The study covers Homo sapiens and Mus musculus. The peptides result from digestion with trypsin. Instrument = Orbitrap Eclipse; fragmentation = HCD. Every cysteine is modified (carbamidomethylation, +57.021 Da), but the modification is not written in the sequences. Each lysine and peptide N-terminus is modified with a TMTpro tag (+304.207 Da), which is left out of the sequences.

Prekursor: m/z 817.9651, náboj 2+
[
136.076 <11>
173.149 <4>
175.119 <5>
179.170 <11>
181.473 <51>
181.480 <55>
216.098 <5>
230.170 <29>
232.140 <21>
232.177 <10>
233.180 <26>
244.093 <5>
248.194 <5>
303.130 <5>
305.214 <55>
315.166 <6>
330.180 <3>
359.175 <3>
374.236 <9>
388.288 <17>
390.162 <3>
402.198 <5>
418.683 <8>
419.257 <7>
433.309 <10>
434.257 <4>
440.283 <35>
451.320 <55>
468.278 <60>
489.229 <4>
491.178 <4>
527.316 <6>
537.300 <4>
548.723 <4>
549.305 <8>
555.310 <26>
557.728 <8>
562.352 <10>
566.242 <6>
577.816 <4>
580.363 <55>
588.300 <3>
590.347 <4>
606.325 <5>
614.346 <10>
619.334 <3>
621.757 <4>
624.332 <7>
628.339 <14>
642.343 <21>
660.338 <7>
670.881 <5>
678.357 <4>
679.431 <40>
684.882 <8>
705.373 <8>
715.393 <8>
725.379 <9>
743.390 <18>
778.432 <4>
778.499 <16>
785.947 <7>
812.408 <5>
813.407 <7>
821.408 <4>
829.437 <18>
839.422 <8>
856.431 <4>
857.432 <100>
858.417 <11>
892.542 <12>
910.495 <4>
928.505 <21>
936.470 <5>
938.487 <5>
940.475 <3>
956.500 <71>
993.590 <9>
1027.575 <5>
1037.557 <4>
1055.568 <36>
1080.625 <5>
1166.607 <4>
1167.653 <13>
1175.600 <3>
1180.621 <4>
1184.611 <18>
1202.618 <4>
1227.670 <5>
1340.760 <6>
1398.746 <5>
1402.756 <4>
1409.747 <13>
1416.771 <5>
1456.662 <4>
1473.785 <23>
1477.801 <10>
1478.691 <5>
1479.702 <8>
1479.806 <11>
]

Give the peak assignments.
451.320,y1
580.363,y2
679.431,y3
778.499,y4
892.542,y5
993.590,y6
1080.625,y7
1167.653,y8
468.278,b1
555.310,b2
642.343,b3
743.390,b4
857.432,b5
956.500,b6
1055.568,b7
1184.611,b8
433.309,y1-H2O
562.352,y2-H2O
537.300,b2-H2O
624.332,b3-H2O
725.379,b4-H2O
839.422,b5-H2O
938.487,b6-H2O
1037.557,b7-H2O
1166.607,b8-H2O
440.283,a1
527.316,a2
614.346,a3
715.393,a4
829.437,a5
928.505,a6
1027.575,a7
216.098,internal TN
303.130,internal STN
315.166,internal TNV
390.162,internal SSTN
402.198,internal STNV
136.076,imm. Y
305.214,cleaved tag

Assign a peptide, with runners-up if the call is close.
YSSTNVVEK, 99%

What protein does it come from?
B-cell receptor-associated protein 29 (Bcap29, Q61334, Mus musculus), residues 73 to 81.

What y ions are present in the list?
y1, y2, y3, y4, y5, y6, y7 and y8.

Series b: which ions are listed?
b1, b2, b3, b4, b5, b6, b7 and b8.